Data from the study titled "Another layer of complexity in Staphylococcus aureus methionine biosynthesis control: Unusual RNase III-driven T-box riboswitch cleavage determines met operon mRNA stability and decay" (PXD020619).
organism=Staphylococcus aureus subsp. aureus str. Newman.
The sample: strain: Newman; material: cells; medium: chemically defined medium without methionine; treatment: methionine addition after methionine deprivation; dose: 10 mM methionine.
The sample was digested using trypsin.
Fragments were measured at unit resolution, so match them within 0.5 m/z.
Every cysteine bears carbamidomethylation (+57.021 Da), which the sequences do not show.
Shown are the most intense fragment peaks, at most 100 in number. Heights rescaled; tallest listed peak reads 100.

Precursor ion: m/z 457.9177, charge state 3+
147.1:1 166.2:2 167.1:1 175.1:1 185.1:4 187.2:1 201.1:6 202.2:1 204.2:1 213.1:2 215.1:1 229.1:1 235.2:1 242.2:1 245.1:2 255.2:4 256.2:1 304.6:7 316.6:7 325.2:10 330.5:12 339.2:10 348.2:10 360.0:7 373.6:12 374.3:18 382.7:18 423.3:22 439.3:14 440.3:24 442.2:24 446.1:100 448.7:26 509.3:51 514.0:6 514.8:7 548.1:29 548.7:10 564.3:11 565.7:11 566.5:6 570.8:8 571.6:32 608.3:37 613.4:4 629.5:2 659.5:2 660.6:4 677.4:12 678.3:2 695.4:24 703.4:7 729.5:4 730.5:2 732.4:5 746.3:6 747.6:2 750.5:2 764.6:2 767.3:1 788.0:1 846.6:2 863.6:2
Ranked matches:
* QHIANLSVYAQK (confident, 98%)
PTMs: none
Chemical formula: C61H98N18O18
Calculated monoisotopic mass: 1370.7306 Da
Explained intensity: 36%
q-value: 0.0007
Protein: Aminopeptidase PepS (pepS, A0A0H3K9D2)
Protein's organism: Staphylococcus aureus
Measured neutral mass: 1370.731 Da
Assignments: y(4) 509.3; y(5) 608.3; y(6) 695.4; b(8)-H2O++ 423.3; b(7)++ 382.7; b(6) 677.4; b(7)-H2O++ 373.6; b(5) 564.3; b(6)++ or y(6)-H2O++ 339.2; y(6)++ 348.2; y(5)++ 304.6; b(7)-H2O 746.3; b(9)++ 514.0; y(4)++ 255.2; b(6)-H2O 659.5; b(6) isotope 678.3